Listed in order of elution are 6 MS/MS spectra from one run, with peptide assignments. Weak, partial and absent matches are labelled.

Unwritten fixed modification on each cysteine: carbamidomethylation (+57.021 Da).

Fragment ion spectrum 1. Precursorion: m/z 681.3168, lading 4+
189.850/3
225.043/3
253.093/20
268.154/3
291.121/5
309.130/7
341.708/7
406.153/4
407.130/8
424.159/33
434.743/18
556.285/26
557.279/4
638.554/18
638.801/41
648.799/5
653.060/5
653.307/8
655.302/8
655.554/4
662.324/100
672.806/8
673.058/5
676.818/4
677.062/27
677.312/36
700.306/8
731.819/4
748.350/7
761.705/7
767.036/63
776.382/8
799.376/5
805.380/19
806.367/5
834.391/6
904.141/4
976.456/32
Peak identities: 341.708 [y5++] | 434.743 [y7++ +GE] | 556.285 [y9++ +NE] | 662.324 [y11++ +PD] | 776.382 [y13++ +LD] | 767.036 [y20+++] | 805.380 [y21+++ +D] | 638.554 [y22++++ +H] | 309.130 [b3 +NGH] | 424.159 [b4 +D] | 700.306 [b13++] | 291.121 [b3-H2O] | 406.153 [b4-H2O] | 407.130 [b4-NH3] | 676.818 [prec-H2O++++] | 677.062 [prec-NH3++++] | 253.093 [internal-HD] | 638.801 [y22++++ iso1] | 677.312 [prec-NH3++++ iso1]
Possible identities: {"NGHDPGRGHQDLDPDNEGELRHTR": "fairly high, 90%"}
Order not fixed by the main ion series: N1-G2, P5-D11, L12-D13, P14-D15, N16-E17, G18-E19, L20-R24

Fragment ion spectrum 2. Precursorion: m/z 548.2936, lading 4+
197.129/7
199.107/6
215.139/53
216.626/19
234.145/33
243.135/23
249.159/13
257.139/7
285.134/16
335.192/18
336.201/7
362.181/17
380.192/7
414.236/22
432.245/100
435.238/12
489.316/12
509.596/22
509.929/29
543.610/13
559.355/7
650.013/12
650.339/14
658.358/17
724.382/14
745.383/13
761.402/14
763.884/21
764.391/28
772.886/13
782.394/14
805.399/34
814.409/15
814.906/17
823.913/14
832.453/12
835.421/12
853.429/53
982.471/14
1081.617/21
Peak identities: 234.145 [y2 +SK] | 335.192 [y3 +T] | 432.245 [y4 +P] | 216.626 [y4++] | 761.402 [y7 +DTL] | 832.453 [y14++] | 650.013 [y16+++ +HF] | 243.135 [b2 +EI] | 380.192 [b3 +H] | 772.886 [b12++] | 414.236 [y4-H2O] | 362.181 [b3-H2O] | 745.383 [b6-H2O] | 763.884 [b12-H2O++] | 814.409 [b13-H2O++] | 814.906 [b13-NH3++] | 215.139 [a2] | 199.107 [internal-PT] | 257.139 [internal-HF-CO] | 285.134 [internal-HF] | 764.391 [b12-H2O++ iso1]
Possible identities: {"EIHFHVHRYPIDTLPTSK": "fairly high, 90%"}
Order not fixed by the main ion series: E1-I2, H5-I11, T13-L14, S17-K18

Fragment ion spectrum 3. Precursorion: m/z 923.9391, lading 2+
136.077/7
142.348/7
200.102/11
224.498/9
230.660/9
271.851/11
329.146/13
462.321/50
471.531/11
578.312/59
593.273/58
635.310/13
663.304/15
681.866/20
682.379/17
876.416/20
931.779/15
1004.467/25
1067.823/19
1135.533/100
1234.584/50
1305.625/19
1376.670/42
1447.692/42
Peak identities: 663.304 [y6] | 876.416 [y9 +AAA] | 1004.467 [y10 +Q] | 1135.533 [y11 +M] | 1234.584 [y12 +V] | 1305.625 [y13 +A] | 1376.670 [y14 +A] | 1447.692 [y15 +A] | 200.102 [b2 +AQ] | 329.146 [b3 +E]
Possible identities: {"AQEAAAAVMQAAANSAQ(deam)SR": "low, 50%", "AQEAAAAVMQAAAN(deam)SAQSR": "low, 45%"}

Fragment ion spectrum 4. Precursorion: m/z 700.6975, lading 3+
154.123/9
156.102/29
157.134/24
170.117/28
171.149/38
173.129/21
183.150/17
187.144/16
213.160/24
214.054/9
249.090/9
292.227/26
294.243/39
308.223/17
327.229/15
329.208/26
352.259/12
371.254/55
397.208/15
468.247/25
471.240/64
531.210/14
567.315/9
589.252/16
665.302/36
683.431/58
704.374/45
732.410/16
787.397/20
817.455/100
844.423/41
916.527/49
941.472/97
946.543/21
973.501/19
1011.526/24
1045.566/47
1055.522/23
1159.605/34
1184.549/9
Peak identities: 397.208 [y3 +YSK] | 468.247 [y4 +A] | 567.315 [y5 +V] | 787.397 [y7 +GY] | 844.423 [y8 +G] | 941.472 [y9 +P] | 471.240 [y9++] | 1055.522 [y10 +N] | 1184.549 [y11 +E] | 704.374 [b6] | 817.455 [b7 +L] | 916.527 [b8 +V] | 1045.566 [b9 +E] | 1159.605 [b10 +N] | 213.160 [internal-LV]
Possible identities: {"N(deam)GRLVYLVENPGGYVAYSK": "high, 99%"}
Order not fixed by the main ion series: N1-Y6, G13-Y14, Y17-K19

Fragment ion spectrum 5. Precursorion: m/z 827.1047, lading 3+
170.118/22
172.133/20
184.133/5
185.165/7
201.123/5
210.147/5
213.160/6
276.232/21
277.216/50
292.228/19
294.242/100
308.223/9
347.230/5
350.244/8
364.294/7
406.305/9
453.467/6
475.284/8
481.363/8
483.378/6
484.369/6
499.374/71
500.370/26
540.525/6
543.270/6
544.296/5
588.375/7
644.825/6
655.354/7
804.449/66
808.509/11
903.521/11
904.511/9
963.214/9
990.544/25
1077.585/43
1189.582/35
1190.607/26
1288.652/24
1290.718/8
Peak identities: 347.230 [y3 +SLK] | 475.284 [y4 +Q] | 588.375 [y5 +L] | 804.449 [y7 +SE] | 903.521 [y8 +V] | 990.544 [y9 +S] | 1077.585 [y10 +S] | 213.160 [b2 +LV] | 1189.582 [b11] | 1288.652 [b12 +V] | 185.165 [a2]
Possible identities: {"LVEGLDQFTGEVISSVSELQSLK at M+1": "fairly high, 90%"}
Order not fixed by the main ion series: L1-V2, E3-E11, S17-E18, S21-K23

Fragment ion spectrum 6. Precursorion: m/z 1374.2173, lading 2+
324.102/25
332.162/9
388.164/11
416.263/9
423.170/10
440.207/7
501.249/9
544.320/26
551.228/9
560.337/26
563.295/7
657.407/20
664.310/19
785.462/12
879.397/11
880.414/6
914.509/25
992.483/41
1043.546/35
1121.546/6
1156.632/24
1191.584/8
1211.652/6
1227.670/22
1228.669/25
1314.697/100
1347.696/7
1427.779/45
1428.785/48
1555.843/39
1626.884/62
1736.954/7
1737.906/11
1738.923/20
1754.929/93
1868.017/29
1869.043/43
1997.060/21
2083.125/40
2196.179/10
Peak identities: 416.263 [y3 +QIR] | 544.320 [y4 +Q] | 657.407 [y5 +L] | 785.462 [y6 +Q] | 914.509 [y7 +E] | 1043.546 [y8 +E] | 1156.632 [y9 +L] | 1227.670 [y10 +A] | 1314.697 [y11 +S] | 1427.779 [y12 +I] | 1555.843 [y13 +Q] | 1626.884 [y14 +A] | 1754.929 [y15 +Q] | 1868.017 [y16 +I] | 2083.125 [y18 +SQ] | 2196.179 [y19 +L] | 324.102 [b2 +YC] | 423.170 [b3 +V] | 551.228 [b4 +Q] | 664.310 [b5 +L] | 879.397 [b7 +SQ] | 992.483 [b8 +I] | 1191.584 [b10 +QA] | 1736.954 [y15-H2O] | 1737.906 [y15-NH3] | 388.164 [internal-CVQ] | 501.249 [internal-CVQL] | 1228.669 [y10 iso1] | 1428.785 [y12 iso1] | 1738.923 [y15-NH3 iso1]
Possible identities: {"YCVQLSQIQAQISALEEQLQQIR at M+1": "fairly high, 90%"}
Order not fixed by the main ion series: Y1-C2, S6-Q7, Q21-R23

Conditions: The sample was obtained from Homo sapiens. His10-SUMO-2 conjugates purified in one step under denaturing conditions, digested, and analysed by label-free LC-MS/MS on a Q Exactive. Conditions of this sample: strain: U2OS; extract: His10-SUMO-2 conjugate purification (denaturing). Proteolytic enzyme: trypsin. Fragmentation was carried out by HCD.